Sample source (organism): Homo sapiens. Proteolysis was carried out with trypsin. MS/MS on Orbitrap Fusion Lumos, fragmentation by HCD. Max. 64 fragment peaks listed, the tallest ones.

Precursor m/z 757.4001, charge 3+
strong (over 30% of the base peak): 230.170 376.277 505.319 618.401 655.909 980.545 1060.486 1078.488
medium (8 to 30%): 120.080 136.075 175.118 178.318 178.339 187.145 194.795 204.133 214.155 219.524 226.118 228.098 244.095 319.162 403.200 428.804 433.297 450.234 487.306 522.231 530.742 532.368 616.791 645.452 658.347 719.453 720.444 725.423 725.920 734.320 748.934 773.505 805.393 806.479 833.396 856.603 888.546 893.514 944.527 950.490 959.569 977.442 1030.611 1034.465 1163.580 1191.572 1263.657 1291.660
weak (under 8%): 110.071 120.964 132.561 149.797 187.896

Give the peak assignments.
y1+ +K(+229.16) = 376.277; y2+ +E = 505.319; y3+ +L = 618.401; y4+ +T = 719.453; y5+ +S = 806.479; y6+ +S = 893.514; y7+ +S = 980.545; b6+ = 734.320; b7+ +V = 833.396; b9+ +SG = 977.442; b10+ +T = 1078.488; b11+ +L = 1191.572; y2-H2O+ = 487.306; b10-H2O+ = 1060.486; b10-H2O++ = 530.742; a7+ = 805.393; a11+ = 1163.580; imm. Y = 136.075; tag ion = 230.170

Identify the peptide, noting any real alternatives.
YNRDANVSGTLVSSSTLEK(+229.16), secure

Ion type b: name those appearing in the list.
b6, b7, b9, b10 and b11.

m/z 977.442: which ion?
Peak at m/z 977.442, assigned b9+: the first 9 residues (YNRDANVSG), charge 1+.

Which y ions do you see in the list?
y1, y2, y3, y4, y5, y6 and y7.